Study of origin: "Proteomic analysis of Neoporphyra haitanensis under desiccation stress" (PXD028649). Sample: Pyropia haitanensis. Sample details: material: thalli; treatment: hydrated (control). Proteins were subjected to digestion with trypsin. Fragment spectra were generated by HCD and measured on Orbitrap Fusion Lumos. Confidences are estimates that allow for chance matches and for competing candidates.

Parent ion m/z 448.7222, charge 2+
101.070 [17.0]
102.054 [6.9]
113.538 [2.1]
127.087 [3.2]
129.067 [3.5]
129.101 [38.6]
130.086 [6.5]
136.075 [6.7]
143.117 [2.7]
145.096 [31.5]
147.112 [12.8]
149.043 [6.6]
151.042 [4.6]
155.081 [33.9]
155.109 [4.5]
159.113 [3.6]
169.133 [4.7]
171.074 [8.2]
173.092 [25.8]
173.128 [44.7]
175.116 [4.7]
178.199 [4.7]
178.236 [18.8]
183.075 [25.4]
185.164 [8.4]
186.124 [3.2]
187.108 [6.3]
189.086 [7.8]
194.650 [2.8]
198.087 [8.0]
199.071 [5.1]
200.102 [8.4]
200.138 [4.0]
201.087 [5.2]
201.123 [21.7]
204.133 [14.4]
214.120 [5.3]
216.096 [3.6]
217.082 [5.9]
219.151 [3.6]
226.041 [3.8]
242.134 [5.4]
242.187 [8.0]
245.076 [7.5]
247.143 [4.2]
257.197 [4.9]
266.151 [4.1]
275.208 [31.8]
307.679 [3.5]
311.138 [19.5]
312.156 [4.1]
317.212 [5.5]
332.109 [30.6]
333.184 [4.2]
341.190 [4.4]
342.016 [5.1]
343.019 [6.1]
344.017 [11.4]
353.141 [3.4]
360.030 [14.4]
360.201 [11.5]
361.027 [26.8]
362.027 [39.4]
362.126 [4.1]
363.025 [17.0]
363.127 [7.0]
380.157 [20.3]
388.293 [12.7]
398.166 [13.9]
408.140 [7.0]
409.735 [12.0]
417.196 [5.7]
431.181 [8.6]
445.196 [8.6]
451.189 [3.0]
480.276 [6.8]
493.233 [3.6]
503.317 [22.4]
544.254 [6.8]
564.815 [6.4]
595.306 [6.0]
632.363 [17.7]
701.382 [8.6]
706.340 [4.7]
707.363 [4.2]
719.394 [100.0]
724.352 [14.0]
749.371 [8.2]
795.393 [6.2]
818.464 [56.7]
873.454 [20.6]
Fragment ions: y1 +K (147.11) | y2 +G (204.13) | y4 +YL (480.28) | y5 +D (595.31) | y6 +E (724.35) | y7 +A (795.39) | b2 +TA (173.09) | y1-18 (129.10) | y1-17 (130.09) | y2-18 (186.12) | y2-17 (187.11) | y6-18 (706.34) | b2-18 (155.08) | a2 (145.10) | immonium E (102.05) | immonium Y (136.08)
Call: TAEDYLGK
Probability correct: 99%
PTMs: none
Chemical formula: C39H61N9O15
Calculated monoisotopic mass: 895.4287 Da
Precursor mass error: +1.3 ppm
Explained intensity: 20%
Bonds covered: 6 of 7
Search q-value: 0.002
Observed mass: 895.430 Da